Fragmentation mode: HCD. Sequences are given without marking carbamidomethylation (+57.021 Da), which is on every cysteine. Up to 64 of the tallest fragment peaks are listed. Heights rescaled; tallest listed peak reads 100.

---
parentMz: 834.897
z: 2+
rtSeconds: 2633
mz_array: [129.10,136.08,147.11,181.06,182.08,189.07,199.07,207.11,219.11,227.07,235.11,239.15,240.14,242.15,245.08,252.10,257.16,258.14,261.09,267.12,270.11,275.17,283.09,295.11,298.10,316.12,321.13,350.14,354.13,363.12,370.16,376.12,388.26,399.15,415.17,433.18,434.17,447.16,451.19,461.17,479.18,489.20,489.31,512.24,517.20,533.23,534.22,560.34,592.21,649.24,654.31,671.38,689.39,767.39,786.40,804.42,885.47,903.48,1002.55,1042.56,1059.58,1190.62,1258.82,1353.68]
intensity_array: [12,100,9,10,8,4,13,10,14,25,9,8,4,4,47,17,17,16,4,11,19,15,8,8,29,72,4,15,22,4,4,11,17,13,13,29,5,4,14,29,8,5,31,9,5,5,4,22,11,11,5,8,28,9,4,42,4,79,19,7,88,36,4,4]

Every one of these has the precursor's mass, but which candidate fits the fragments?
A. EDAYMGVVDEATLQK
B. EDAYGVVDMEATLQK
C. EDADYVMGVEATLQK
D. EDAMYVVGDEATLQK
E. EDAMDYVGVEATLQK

A

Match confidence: 99%
Interpreted peaks: 129.10 y1-H2O | 136.08 immonium Y | 147.11 y1 | 189.07 MG internal | 207.11 AY-CO internal | 227.07 b2-H2O | 235.11 AY internal | 242.15 LQ internal | 245.08 b2 | 257.16 y2-H2O | 258.14 y2-NH3 | 267.12 YM-CO internal | 275.17 y2 | 295.11 YM internal | 298.10 b3-H2O | 316.12 b3 | 350.14 DAY internal | 388.26 y3 | 451.19 a4 | 461.17 b4-H2O | 479.18 b4 | 489.31 y4 | 560.34 y5 | 592.21 b5-H2O | 649.24 b6-H2O | 671.38 y6-H2O | 689.39 y6 | 786.40 y7-H2O | 804.42 y7 | 885.47 y8-H2O | 903.48 y8 | 1002.55 y9 | 1059.58 y10 | 1190.62 y11 | 1353.68 y12